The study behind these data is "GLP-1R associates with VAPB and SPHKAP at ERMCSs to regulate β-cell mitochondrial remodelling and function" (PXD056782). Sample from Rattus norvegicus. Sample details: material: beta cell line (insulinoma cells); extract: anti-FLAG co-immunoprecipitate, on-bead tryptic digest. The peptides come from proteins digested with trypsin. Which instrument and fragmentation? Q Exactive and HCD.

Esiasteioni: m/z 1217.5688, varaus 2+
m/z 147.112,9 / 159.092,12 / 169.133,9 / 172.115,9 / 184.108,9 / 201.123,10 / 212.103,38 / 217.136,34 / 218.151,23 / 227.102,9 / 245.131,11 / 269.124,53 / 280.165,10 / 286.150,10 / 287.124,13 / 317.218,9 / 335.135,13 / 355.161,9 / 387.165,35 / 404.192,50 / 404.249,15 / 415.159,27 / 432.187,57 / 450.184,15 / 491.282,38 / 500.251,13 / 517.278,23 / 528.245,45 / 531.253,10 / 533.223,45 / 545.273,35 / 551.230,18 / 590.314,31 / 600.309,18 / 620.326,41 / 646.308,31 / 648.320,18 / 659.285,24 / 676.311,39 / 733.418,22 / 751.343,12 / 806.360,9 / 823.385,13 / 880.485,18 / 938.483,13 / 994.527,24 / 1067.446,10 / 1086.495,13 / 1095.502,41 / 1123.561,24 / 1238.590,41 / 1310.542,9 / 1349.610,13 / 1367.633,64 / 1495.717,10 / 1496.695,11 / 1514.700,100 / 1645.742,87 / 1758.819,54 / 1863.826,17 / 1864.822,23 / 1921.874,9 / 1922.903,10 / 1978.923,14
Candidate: MIPNGYLMFEDENFIESSVAK
Confidence: 0.99
PTMs: none
Molecular formula: C109H164N24O35S2
Monoisotopic mass: 2433.1232 Da
Mass error: -0.1 ppm
Intensity explained: 65%
Bond coverage: 18 of 20
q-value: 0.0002
Residues whose order the peaks leave open: M1-I2, P3-N4
Annotation:
m/z 147.112,9 (y1) / 159.092,12 (none) / 169.133,9 (none) / 172.115,9 (none) / 184.108,9 (internal-PN-CO) / 201.123,10 (y2-NH3) / 212.103,38 (internal-PN) / 217.136,34 (a2) / 218.151,23 (y2) / 227.102,9 (none) / 245.131,11 (b2) / 269.124,53 (internal-PNG) / 280.165,10 (none) / 286.150,10 (none) / 287.124,13 (none) / 317.218,9 (y3) / 335.135,13 (internal-NGY) / 355.161,9 (none) / 387.165,35 (none) / 404.192,50 (none) / 404.249,15 (y4) / 415.159,27 (none) / 432.187,57 (internal-PNGY) / 450.184,15 (none) / 491.282,38 (y5) / 500.251,13 (none) / 517.278,23 (none) / 528.245,45 (none) / 531.253,10 (none) / 533.223,45 (none) / 545.273,35 (internal-PNGYL) / 551.230,18 (none) / 590.314,31 (none) / 600.309,18 (none) / 620.326,41 (y6) / 646.308,31 (none) / 648.320,18 (a6) / 659.285,24 (b6-NH3) / 676.311,39 (b6) / 733.418,22 (y7) / 751.343,12 (none) / 806.360,9 (none) / 823.385,13 (y14++) / 880.485,18 (y8) / 938.483,13 (none) / 994.527,24 (y9) / 1067.446,10 (none) / 1086.495,13 (y19-H2O++) / 1095.502,41 (y19++) / 1123.561,24 (y10) / 1238.590,41 (y11) / 1310.542,9 (none) / 1349.610,13 (y12-H2O) / 1367.633,64 (y12) / 1495.717,10 (none) / 1496.695,11 (y13-H2O) / 1514.700,100 (y13) / 1645.742,87 (y14) / 1758.819,54 (y15) / 1863.826,17 (none) / 1864.822,23 (none) / 1921.874,9 (y16) / 1922.903,10 (none) / 1978.923,14 (y17)